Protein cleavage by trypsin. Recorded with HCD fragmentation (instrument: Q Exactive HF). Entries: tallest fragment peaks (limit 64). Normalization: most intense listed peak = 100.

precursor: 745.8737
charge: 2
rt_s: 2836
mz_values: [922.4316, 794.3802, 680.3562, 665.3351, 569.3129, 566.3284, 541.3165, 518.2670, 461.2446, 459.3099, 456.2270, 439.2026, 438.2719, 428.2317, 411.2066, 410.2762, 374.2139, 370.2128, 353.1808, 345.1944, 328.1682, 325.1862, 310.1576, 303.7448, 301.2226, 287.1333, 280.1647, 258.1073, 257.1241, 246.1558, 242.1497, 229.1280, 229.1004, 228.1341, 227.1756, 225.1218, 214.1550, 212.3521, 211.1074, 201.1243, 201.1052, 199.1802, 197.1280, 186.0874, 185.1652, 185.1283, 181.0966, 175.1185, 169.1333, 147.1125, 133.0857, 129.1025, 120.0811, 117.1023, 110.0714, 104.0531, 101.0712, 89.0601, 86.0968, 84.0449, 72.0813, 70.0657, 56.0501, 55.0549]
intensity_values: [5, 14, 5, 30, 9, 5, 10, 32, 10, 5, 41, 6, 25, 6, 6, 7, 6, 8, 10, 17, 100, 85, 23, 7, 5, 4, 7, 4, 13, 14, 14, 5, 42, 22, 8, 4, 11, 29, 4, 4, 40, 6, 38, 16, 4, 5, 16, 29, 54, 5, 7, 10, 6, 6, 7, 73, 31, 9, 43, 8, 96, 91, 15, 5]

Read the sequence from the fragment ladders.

Precursor m/z 745.8737 at 2+ works out to 1489.733 Da neutral mass.

From a start of water plus a proton (19.018), the y ions read from the C-terminal end:
y1 175.1185: +156.1007 = R
y2 246.1558: +71.0373 = A
y3 374.2139: +128.0581 = Q
y4 461.2446: +87.0307 = S
y5 518.2670: +57.0224 = G
y6 665.3351: +147.0681 = F
y7 794.3802: +129.0451 = E
y8 922.4316: +128.0514 = Q
From the final y ion to the whole peptide (MH+): 568.31 = a stretch that the mass alone does not identify

b fragments, read from the N-terminus, starting with one proton (1.007):
b2 229.1004: +228.0931 = tentatively D + L/I, or E + V, or M + P, or N + N, order unknown
b3 328.1682: +99.0678 = V
b4 456.2270: +128.0588 = Q
b5 569.3129: +113.0859 = L/I

Together the steps give [gap 228.0931]VQLQEFGSQAR, with each open stretch written as its mass. L = Leu or Ile.

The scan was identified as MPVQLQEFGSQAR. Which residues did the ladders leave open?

228.0931 Da is MP, whose residues add up to 228.093.
Whole peptide: calculated 1489.735 Da, measured 1489.733.

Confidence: high, 99%
Fragment annotation:
175.1185: y1
246.1558: y2
374.2139: y3
461.2446: y4
518.2670: y5
665.3351: y6
794.3802: y7
922.4316: y8
680.3562: y12++
229.1004: b2
328.1682: b3
456.2270: b4
569.3129: b5
229.1280: y2-NH3
310.1576: b3-H2O
439.2026: b4-NH3
201.1052: a2
428.2317: a4
541.3165: a5
169.1333: PV-CO internal
197.1280: PV internal
214.1550: QL-CO internal
228.1341: VQ internal
242.1497: QL internal
258.1073: QE internal
287.1333: SQA internal
325.1862: PVQ internal
438.2719: PVQL internal
566.3284: PVQLQ internal
70.0657: Imm-P
72.0813: Imm-V
84.0449: Imm-E-H2O
86.0968: Imm-L/I
101.0712: Imm-Q
104.0531: Imm-M
120.0811: Imm-F